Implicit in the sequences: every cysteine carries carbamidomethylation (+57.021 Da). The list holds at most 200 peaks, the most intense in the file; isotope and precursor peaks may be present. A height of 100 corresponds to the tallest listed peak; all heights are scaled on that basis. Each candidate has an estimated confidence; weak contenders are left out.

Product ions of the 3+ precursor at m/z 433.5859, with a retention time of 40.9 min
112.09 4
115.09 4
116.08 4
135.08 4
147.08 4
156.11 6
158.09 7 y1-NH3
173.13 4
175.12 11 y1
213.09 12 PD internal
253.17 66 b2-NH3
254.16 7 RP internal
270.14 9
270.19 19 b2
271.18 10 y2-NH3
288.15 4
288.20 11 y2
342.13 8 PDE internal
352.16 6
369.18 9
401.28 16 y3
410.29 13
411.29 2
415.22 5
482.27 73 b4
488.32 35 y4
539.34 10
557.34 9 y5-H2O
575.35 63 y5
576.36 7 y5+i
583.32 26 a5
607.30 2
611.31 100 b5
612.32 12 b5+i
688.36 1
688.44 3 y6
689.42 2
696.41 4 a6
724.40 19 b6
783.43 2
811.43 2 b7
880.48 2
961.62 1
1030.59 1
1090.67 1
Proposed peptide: IRPDEISSIIR
Estimated probability: 99%
Also possible: -
PTMs: none
Formula: C56H99N17O18
Calculated monoisotopic mass: 1297.7354 Da
Mass error: +0.4 ppm
Explained intensity: 83%
Bonds covered: 8 of 10
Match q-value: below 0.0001
Observed mass: 1297.736 Da
Order taken from the database: I1-R2, P3-D4

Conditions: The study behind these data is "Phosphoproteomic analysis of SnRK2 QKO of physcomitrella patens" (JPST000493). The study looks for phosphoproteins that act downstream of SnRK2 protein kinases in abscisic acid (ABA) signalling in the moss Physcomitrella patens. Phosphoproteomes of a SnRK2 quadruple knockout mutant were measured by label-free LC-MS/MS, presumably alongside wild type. Experimental condition: organism: Physcomitrella patens. Digestion: trypsin. Instrument | TripleTOF 5600.